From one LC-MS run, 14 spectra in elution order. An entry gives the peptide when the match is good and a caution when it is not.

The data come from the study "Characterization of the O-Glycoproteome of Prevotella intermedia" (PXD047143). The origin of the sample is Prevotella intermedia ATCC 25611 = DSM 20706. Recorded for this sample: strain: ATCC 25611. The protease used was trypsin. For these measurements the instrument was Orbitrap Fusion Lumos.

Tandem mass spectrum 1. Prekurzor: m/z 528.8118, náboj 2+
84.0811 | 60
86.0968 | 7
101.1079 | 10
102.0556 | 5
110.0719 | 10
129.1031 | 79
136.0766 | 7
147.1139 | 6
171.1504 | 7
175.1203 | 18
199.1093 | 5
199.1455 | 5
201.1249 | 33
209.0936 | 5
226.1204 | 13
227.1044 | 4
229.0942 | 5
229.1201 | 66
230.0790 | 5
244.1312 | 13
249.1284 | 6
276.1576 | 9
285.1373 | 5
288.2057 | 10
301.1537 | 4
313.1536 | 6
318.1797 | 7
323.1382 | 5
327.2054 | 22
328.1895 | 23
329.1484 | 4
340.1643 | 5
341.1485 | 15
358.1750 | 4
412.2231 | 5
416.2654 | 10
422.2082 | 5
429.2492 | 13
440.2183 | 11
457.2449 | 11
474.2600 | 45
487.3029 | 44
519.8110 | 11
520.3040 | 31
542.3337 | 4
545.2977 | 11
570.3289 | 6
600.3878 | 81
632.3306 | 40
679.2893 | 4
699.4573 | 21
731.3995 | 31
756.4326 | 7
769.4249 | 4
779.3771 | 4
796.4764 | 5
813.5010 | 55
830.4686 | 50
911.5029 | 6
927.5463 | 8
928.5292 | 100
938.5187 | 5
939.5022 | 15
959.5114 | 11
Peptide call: KN[Deamidated]NVIAQLR (almost certain, 99%)
Bonds covered: 8 of 8
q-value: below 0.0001
Assigned peaks:
84.0811 → imm(K-NH3)
86.0968 → imm(L/I)
101.1079 → a1
175.1203 → y1
226.1204 → b2-H2O
227.1044 → b2-NH3
230.0790 → internal-N[Deamidated]N
244.1312 → b2
288.2057 → y2
327.2054 → internal-NVI
329.1484 → internal-N[Deamidated]NV
340.1643 → b3-H2O
341.1485 → b3-NH3
358.1750 → b3
416.2654 → y3
429.2492 → a4
440.2183 → b4-NH3
457.2449 → b4
487.3029 → y4
519.8110 → prec-H2O++
520.3040 → prec-NH3++
542.3337 → a5
570.3289 → b5
600.3878 → y5
699.4573 → y6
769.4249 → b7
796.4764 → y7-NH3
813.5010 → y7
911.5029 → y8-NH3
928.5292 → y8

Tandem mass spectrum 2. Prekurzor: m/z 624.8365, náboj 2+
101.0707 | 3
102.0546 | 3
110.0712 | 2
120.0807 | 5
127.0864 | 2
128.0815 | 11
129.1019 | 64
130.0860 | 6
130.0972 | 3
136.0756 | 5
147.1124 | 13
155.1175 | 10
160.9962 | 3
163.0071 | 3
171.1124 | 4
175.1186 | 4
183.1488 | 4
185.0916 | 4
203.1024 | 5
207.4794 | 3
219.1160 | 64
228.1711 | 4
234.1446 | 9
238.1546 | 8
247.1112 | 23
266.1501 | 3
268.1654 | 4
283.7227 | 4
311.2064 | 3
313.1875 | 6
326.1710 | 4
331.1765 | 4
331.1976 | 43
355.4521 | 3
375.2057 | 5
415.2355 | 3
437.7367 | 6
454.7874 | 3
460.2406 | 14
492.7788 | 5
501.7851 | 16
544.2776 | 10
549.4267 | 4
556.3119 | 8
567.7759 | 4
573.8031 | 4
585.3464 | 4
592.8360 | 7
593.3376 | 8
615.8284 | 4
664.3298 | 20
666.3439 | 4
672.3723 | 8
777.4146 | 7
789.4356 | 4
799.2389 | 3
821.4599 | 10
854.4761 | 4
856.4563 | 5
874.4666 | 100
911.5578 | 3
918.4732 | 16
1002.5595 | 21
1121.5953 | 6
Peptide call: no confident match

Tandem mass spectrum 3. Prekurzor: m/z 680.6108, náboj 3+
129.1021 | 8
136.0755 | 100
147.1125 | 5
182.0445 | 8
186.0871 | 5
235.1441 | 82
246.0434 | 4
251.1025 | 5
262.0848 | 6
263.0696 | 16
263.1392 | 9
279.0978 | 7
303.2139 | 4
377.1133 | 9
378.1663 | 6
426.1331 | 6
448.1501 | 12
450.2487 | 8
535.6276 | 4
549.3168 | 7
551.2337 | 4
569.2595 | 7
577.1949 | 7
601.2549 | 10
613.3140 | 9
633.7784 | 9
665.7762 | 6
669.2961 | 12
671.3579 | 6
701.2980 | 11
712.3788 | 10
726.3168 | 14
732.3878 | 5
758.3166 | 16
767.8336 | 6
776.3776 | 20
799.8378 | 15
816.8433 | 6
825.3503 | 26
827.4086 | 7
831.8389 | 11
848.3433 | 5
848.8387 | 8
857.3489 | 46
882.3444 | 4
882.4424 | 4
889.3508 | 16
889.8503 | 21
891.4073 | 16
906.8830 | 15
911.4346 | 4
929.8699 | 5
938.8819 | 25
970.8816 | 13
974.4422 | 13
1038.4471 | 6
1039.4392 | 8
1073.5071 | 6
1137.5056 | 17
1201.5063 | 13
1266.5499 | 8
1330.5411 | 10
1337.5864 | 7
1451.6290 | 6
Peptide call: VYDM[Oxidation]NAEYMDYYM[Dioxidation]RK (about even, 50%); else VYDM[Oxidation]NAEYM[Dioxidation]DYYMRK (about even, 40%)
The doubt is over which residue is modified.
Assigned peaks (best match):
129.1021 → y1-H2O
136.0755 → imm(Y)
147.1125 → y1
235.1441 → a2
263.1392 → b2
303.2139 → y2
377.1133 → internal-DM[Oxidation]N
378.1663 → b3
426.1331 → internal-YDM[Oxidation]
448.1501 → internal-DM[Oxidation]NA
601.2549 → y8++
665.7762 → y9++
701.2980 → y10++
758.3166 → y11++
799.8378 → y12-CH4SO++
831.8389 → y12++
857.3489 → y13-CH4SO++
889.3508 → y13++
889.8503 → y13++ M+1
938.8819 → y14-CH4SO++
970.8816 → y14++
1038.4471 → y7
1201.5063 → y8
1330.5411 → y9

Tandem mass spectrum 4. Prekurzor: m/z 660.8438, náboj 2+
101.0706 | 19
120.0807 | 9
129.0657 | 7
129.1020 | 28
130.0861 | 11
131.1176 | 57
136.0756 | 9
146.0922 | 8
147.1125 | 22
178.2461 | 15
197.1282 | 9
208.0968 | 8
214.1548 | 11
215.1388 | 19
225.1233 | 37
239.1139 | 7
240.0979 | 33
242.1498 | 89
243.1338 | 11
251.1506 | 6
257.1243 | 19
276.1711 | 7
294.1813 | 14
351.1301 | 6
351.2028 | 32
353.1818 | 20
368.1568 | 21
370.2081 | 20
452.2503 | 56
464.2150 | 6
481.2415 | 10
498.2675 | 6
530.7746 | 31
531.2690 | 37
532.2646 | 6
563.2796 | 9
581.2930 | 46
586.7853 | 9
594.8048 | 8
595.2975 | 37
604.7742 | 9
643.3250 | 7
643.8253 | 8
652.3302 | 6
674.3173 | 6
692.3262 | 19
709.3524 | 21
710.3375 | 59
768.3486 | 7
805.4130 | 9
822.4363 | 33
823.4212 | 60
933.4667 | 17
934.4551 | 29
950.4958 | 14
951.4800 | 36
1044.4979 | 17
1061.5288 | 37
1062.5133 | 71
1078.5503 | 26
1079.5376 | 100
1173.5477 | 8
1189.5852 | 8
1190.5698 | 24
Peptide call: LQQQLQ[Deamidated]ETGFK (highly likely, 95%)
Bonds covered: 9 of 10
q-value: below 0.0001
Assigned peaks:
101.0706 → imm(Q)
120.0807 → imm(F)
129.1020 → y1-H2O
130.0861 → y1-NH3
147.1125 → y1
214.1548 → a2
215.1388 → internal-LQ[Deamidated]-CO
225.1233 → b2-NH3
242.1498 → b2
243.1338 → internal-LQ[Deamidated]
257.1243 → internal-QQ
276.1711 → y2-H2O
294.1813 → y2
351.2028 → y3
353.1818 → b3-NH3
370.2081 → b3
452.2503 → y4
481.2415 → b4-NH3
498.2675 → b4
531.2690 → y9-H2O++
563.2796 → y5-H2O
581.2930 → y5
595.2975 → y10-H2O++
652.3302 → prec-NH3++
692.3262 → y6-H2O
710.3375 → y6
805.4130 → y7-H2O
823.4212 → y7
933.4667 → y8-H2O
934.4551 → y8-NH3
951.4800 → y8
1061.5288 → y9-H2O
1062.5133 → y9-NH3
1079.5376 → y9
1189.5852 → y10-H2O
1190.5698 → y10-NH3

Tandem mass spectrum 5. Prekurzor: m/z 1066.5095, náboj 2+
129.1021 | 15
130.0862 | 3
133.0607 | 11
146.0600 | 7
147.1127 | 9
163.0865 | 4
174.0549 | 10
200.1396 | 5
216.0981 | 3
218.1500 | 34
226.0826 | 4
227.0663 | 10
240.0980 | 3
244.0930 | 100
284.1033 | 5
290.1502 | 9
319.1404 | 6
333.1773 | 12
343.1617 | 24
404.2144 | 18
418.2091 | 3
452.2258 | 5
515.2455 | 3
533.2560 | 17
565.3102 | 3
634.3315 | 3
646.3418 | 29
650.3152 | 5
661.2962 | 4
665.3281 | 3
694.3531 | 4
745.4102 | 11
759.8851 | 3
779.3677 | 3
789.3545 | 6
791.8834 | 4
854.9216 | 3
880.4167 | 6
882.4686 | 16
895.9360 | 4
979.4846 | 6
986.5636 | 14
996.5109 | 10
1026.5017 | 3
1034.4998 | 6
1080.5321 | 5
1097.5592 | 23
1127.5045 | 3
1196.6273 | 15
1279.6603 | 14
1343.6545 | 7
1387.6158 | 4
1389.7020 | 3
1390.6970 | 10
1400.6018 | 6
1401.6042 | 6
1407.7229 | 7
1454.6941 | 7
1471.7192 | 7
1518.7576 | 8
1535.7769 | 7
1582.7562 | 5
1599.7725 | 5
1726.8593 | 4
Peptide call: DQVW[Trp->Kynurenin]QQM[Oxidation]VTNHVLEADAK (highly likely, 90%)
Bonds covered: 15 of 17
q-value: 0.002
Assigned peaks:
129.1021 → y1-H2O
130.0862 → y1-NH3
147.1127 → y1
200.1396 → y2-H2O
216.0981 → a2
218.1500 → y2
226.0826 → b2-H2O
227.0663 → b2-NH3
244.0930 → b2
290.1502 → internal-VW[Trp->Kynurenin]
319.1404 → internal-W[Trp->Kynurenin]Q
333.1773 → y3
343.1617 → b3
404.2144 → y4
418.2091 → internal-QVW[Trp->Kynurenin]
452.2258 → internal-VTNH
515.2455 → y5-H2O
533.2560 → y5
646.3418 → y6
661.2962 → b5
745.4102 → y7
789.3545 → b6
882.4686 → y8
979.4846 → y9-NH3
996.5109 → y9
1080.5321 → y10-NH3
1097.5592 → y10
1196.6273 → y11
1279.6603 → y12-CH4SO
1343.6545 → y12
1387.6158 → b11
1407.7229 → y13-CH4SO
1454.6941 → y13-NH3
1471.7192 → y13
1535.7769 → y14-CH4SO
1599.7725 → b13

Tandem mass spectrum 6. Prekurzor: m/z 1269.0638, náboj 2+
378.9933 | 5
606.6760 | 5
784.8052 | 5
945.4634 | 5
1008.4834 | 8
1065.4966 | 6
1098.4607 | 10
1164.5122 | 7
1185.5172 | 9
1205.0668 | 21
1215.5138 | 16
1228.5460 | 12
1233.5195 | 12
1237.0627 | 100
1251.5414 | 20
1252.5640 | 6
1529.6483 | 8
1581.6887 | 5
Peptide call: AKEQFEQFGPM[Oxidation]MGLSNM[Dioxidation]GDMIK (less likely, 15%); else AKEQFEQFGPM[Oxidation]MGLSNMGDM[Dioxidation]IK (less likely, 15%)
The doubt is over which residue is modified.
Assigned peaks (best match):
1008.4834 → b8
1065.4966 → b9
1228.5460 → y11
1233.5195 → y21++
1237.0627 → prec-CH4SO++
1529.6483 → y14

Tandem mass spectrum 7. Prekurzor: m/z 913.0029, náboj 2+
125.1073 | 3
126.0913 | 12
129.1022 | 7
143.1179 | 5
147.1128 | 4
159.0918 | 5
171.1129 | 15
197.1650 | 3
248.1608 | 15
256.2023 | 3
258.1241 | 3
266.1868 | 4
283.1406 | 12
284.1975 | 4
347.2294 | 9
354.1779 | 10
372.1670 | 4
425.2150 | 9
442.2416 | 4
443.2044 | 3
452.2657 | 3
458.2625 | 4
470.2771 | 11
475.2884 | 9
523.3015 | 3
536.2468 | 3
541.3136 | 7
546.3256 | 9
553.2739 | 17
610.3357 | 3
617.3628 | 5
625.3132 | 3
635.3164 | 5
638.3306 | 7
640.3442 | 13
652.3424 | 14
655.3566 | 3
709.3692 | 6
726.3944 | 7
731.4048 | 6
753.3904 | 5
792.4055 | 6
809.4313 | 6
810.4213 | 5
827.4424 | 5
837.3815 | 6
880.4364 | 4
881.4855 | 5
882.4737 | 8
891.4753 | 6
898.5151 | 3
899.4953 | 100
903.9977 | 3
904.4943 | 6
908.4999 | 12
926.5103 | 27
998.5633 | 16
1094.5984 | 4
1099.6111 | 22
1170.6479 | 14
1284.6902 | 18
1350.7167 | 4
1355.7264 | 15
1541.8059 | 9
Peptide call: [Acetyl]-KLWANATVPANAAQVTK (highly likely, 90%)
Bonds covered: 15 of 16
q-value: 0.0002
Assigned peaks:
129.1022 → y1-H2O
143.1179 → a1
147.1128 → y1
159.0918 → imm(W)
171.1129 → b1
248.1608 → y2
256.2023 → a2
258.1241 → internal-WA
266.1868 → b2-H2O
283.1406 → internal-PAN
284.1975 → b2
347.2294 → y3
354.1779 → internal-PANA
372.1670 → internal-WAN
425.2150 → internal-PANAA
443.2044 → internal-WANA
452.2657 → b3-H2O
458.2625 → y4-NH3
470.2771 → b3
475.2884 → y4
523.3015 → b4-H2O
541.3136 → b4
546.3256 → y5
553.2739 → internal-PANAAQ
617.3628 → y6
638.3306 → b5-NH3
640.3442 → b12++
655.3566 → b5
709.3692 → b6-NH3
726.3944 → b6
731.4048 → y7
809.4313 → b7-H2O
810.4213 → b7-NH3
827.4424 → b7
881.4855 → y9-H2O
882.4737 → y9-NH3
898.5151 → a8
899.4953 → y9
903.9977 → prec-H2O++
904.4943 → prec-NH3++
908.4999 → b8-H2O
926.5103 → b8
998.5633 → y10
1094.5984 → b10
1099.6111 → y11
1170.6479 → y12
1284.6902 → y13
1350.7167 → b13
1355.7264 → y14
1541.8059 → y15

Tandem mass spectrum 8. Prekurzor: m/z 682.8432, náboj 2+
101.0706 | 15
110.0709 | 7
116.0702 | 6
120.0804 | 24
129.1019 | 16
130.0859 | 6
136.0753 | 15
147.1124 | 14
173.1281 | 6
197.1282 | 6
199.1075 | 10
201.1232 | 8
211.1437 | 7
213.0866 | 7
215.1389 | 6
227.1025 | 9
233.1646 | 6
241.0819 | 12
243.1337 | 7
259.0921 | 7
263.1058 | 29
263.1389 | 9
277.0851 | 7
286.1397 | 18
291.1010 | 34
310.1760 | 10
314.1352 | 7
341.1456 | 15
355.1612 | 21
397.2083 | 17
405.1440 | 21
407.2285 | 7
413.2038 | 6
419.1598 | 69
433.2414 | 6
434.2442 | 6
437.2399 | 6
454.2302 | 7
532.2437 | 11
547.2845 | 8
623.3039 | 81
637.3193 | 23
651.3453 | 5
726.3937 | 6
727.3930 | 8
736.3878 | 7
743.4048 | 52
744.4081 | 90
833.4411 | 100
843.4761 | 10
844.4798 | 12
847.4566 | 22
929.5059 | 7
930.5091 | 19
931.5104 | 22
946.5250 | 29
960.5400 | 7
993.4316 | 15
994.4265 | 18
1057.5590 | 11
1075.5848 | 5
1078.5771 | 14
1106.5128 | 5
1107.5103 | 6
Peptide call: M[Oxidation]E[Methyl]QLPLPESYK (highly likely, 90%)
Bonds covered: 8 of 10
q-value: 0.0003
Assigned peaks:
101.0706 → imm(Q)
129.1019 → y1-H2O
130.0859 → y1-NH3
136.0753 → imm(Y)
147.1124 → y1
211.1437 → internal-LP
227.1025 → b2-CH4SO
263.1058 → a2
291.1010 → b2
310.1760 → y2
314.1352 → internal-PES
355.1612 → b3-CH4SO
397.2083 → y3
419.1598 → b3
437.2399 → internal-PLPE
532.2437 → b4
623.3039 → y5
736.3878 → y6
833.4411 → y7
929.5059 → y8-NH3
946.5250 → y8
1057.5590 → y9-NH3

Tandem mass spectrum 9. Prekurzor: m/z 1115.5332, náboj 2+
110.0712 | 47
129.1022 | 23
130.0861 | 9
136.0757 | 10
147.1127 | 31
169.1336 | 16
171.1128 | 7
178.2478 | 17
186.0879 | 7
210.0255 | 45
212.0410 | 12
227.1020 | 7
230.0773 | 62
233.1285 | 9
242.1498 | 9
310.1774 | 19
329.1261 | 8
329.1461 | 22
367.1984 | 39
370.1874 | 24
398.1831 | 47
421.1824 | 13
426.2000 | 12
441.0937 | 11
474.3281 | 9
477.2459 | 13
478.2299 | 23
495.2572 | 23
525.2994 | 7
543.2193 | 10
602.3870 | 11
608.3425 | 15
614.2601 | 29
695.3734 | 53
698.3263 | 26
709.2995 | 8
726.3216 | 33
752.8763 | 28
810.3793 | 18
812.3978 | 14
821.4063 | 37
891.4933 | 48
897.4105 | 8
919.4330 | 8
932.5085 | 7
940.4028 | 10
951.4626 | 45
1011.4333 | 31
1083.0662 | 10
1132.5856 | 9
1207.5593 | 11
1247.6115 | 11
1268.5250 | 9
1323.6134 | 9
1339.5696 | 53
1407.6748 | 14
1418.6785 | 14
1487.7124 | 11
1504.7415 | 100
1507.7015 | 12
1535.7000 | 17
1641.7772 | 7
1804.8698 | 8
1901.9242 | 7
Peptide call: DNVPYHPEH[Oxidation]YAPVSLQGYK (about even, 55%); else DNVPYHP[Oxidation]EHYAPVSLQGYK (less likely, 15%)
The doubt is over which residue is modified.
Assigned peaks (best match):
110.0712 → imm(H)
129.1022 → y1-H2O
130.0861 → y1-NH3
136.0757 → imm(Y)
147.1127 → y1
186.0879 → internal-QG
227.1020 → internal-PE
230.0773 → b2
242.1498 → internal-LQ
310.1774 → y2
329.1461 → b3
367.1984 → y3
398.1831 → internal-PYH
426.2000 → b4
477.2459 → y4-H2O
478.2299 → y4-NH3
495.2572 → y4
543.2193 → internal-PEH[Oxidation]Y
608.3425 → y5
614.2601 → internal-PEH[Oxidation]YA
695.3734 → y6
698.3263 → a6
709.2995 → b6-NH3
726.3216 → b6
752.8763 → y13++
812.3978 → y14-H2O++
821.4063 → y14++
891.4933 → y8
951.4626 → y16++
1268.5250 → b10
1339.5696 → b11
1487.7124 → y13-NH3
1504.7415 → y13
1507.7015 → a13
1535.7000 → b13
1804.8698 → y15
1901.9242 → y16

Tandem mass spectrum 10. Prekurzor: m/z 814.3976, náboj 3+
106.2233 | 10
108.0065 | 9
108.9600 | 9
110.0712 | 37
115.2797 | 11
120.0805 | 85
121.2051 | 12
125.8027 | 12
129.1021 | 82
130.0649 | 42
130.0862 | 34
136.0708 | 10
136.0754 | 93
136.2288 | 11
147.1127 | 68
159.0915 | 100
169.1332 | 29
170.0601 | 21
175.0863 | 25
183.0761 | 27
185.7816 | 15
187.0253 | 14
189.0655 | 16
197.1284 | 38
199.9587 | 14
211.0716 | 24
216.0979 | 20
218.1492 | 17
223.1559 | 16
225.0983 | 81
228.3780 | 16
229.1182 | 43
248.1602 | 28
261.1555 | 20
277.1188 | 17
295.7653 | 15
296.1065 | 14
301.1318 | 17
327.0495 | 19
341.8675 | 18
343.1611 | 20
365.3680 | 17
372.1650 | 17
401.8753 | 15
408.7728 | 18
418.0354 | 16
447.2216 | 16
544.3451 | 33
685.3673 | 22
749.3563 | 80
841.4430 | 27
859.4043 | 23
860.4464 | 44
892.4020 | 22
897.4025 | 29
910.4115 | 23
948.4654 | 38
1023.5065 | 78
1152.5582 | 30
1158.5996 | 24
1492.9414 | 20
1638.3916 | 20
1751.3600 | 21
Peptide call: IDNPKTTAWNFEYNSDGQLVK via the M+1 peak (highly likely, 90%)
Bonds covered: 8 of 20
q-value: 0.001
Assigned peaks:
120.0805 → imm(F)
129.1021 → y1-H2O
130.0862 → y1-NH3
136.0754 → imm(Y)
147.1127 → y1
159.0915 → imm(W)
229.1182 → b2
343.1611 → b3
372.1650 → internal-AWN
544.3451 → y5
685.3673 → internal-PKTTAW
841.4430 → b8
860.4464 → y8
1023.5065 → y9
1152.5582 → y10

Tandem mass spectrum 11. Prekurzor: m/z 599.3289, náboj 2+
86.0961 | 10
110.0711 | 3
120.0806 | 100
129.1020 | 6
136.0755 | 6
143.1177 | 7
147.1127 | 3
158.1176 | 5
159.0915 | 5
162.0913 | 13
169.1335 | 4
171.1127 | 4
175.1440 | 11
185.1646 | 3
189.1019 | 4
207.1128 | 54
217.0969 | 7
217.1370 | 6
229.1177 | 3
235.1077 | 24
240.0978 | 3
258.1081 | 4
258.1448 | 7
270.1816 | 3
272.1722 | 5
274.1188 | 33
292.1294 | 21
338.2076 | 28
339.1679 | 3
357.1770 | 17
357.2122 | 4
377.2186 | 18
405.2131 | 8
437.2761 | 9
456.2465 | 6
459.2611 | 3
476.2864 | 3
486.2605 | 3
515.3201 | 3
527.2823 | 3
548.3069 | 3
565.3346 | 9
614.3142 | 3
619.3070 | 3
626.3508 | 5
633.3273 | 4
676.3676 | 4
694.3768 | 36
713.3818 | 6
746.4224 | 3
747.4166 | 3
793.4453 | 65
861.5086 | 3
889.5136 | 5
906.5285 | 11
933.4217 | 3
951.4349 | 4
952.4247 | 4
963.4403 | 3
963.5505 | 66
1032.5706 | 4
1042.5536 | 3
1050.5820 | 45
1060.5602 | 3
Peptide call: FSGLIE[Methyl]QVYK (highly likely, 85%)
Bonds covered: 5 of 9
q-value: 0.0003
Assigned peaks:
86.0961 → imm(L/I)
120.0806 → imm(F)
129.1020 → y1-H2O
136.0755 → imm(Y)
143.1177 → internal-GL-CO
147.1127 → y1
171.1127 → internal-GL
207.1128 → a2
217.0969 → b2-H2O
235.1077 → b2
258.1448 → internal-SGL
274.1188 → b3-H2O
292.1294 → b3
377.2186 → a4
405.2131 → b4
793.4453 → y6
906.5285 → y7
963.5505 → y8
1032.5706 → y9-H2O
1050.5820 → y9

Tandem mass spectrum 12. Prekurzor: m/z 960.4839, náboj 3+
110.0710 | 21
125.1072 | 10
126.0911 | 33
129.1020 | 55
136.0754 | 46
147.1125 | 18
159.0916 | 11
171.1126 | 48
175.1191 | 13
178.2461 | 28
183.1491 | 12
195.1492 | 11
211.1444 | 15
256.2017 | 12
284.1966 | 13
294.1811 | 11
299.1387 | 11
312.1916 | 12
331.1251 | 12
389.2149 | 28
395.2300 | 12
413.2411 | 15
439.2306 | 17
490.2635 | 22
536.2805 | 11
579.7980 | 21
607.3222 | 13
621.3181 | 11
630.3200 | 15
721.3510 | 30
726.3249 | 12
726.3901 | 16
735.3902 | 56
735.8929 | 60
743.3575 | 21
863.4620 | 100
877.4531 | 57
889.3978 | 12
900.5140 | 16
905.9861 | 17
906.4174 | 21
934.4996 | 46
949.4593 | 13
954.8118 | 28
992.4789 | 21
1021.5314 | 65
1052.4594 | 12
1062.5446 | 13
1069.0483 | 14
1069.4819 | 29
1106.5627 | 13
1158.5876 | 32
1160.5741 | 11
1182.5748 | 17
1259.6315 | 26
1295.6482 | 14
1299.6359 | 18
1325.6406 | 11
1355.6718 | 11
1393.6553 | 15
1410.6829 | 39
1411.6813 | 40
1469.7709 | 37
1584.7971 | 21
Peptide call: [Acetyl]-KIESNEYYLIDPLTHSAPYLTNGAK (highly likely, 85%)
Bonds covered: 17 of 24
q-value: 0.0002
Assigned peaks:
110.0710 → imm(H)
129.1020 → y1-H2O
136.0754 → imm(Y)
147.1125 → y1
171.1126 → b1
183.1491 → internal-PL-CO
211.1444 → internal-PL
256.2017 → a2
284.1966 → b2
294.1811 → internal-PLT-H2O
312.1916 → internal-PLT
331.1251 → internal-ESN
389.2149 → y4
395.2300 → b3-H2O
413.2411 → b3
439.2306 → internal-LTHS
490.2635 → y5
536.2805 → internal-PLTHS
579.7980 → y11++
607.3222 → internal-PLTHSA
621.3181 → y12-H2O++
630.3200 → y12++
726.3249 → b6-NH3
726.3901 → y14-H2O++
735.3902 → y14++
735.8929 → y14++ M+1
743.3575 → b6
863.4620 → y8
889.3978 → b7-NH3
905.9861 → y17++
906.4174 → b7
934.4996 → y9
954.8118 → prec-NH3+++
1021.5314 → y10
1052.4594 → b8-NH3
1069.0483 → y19++
1069.4819 → b8
1158.5876 → y11
1182.5748 → b9
1259.6315 → y12
1295.6482 → b10
1393.6553 → b11-NH3
1410.6829 → b11
1411.6813 → b11 M+1
1469.7709 → y14
1584.7971 → y15

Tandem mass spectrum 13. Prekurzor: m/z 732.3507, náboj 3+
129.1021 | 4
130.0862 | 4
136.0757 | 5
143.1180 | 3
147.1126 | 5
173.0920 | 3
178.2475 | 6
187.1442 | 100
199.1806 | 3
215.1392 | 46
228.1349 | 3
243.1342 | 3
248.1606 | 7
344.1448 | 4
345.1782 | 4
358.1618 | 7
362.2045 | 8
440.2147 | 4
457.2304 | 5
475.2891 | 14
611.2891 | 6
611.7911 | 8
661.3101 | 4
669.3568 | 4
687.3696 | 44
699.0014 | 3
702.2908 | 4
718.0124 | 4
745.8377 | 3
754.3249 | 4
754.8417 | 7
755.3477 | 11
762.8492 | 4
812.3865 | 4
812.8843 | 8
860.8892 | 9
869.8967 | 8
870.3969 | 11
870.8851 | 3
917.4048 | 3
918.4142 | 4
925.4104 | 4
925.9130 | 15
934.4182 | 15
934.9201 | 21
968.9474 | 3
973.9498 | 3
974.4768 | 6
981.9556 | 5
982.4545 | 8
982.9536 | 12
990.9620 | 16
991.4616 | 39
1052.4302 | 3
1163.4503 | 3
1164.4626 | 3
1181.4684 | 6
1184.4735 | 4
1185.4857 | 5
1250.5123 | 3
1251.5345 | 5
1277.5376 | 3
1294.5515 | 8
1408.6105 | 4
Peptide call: TLIEDVVQLGDATDPDINTK plus a calcium ion in place of two protons (+37.947 Da), site not determined (highly likely, 90%)
Assigned peaks:
129.1021 → y1-H2O
130.0862 → y1-NH3
147.1126 → y1
173.0920 → y3-NH3++
187.1442 → a2
215.1392 → b2
228.1349 → internal-VQ
243.1342 → internal-IE
248.1606 → y2
344.1448 → internal-EDV
345.1782 → y3-NH3
358.1618 → internal-IED
362.2045 → y3
440.2147 → internal-PDIN
457.2304 → internal-IEDV
475.2891 → y4
669.3568 → y6-H2O
687.3696 → y6
762.8492 → y14++
812.3865 → y15++
860.8892 → y16-H2O++
869.8967 → y16++
870.3969 → y16++ M+1
925.4104 → y17-H2O++
925.9130 → y17-NH3++
934.4182 → y17++
934.9201 → y17++ M+1
974.4768 → y9
981.9556 → y18-H2O++
982.4545 → y18-NH3++
982.9536 → y18-NH3++ M+1
990.9620 → y18++
1184.4735 → y11
1185.4857 → y11 M+1

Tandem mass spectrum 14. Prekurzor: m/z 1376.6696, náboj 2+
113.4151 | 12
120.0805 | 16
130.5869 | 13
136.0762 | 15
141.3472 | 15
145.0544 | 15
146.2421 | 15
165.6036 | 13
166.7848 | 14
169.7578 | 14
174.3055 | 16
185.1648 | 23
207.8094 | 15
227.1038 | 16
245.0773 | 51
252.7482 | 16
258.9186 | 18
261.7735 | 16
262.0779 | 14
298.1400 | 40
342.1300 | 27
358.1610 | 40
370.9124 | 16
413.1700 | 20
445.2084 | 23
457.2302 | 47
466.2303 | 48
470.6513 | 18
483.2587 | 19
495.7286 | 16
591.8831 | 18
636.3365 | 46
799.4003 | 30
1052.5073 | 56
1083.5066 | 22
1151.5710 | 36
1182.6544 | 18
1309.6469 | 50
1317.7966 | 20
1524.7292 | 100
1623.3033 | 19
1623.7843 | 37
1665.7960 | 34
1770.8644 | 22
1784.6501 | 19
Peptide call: VIDEIDPEAFVSQSAVN[Ammonia-loss]GVYGIGFDK (about even, 40%)
Assigned peaks:
120.0805 → imm(F)
136.0762 → imm(Y)
185.1648 → a2
227.1038 → internal-PE
245.0773 → internal-DE
298.1400 → internal-PEA
342.1300 → internal-DPE
358.1610 → internal-IDE
413.1700 → internal-DPEA
445.2084 → internal-PEAF
457.2302 → b4
466.2303 → y4
636.3365 → y6
799.4003 → y7
1052.5073 → y10
1083.5066 → y21-NH3++
1151.5710 → y11
1309.6469 → y13
1524.7292 → y15
1770.8644 → y17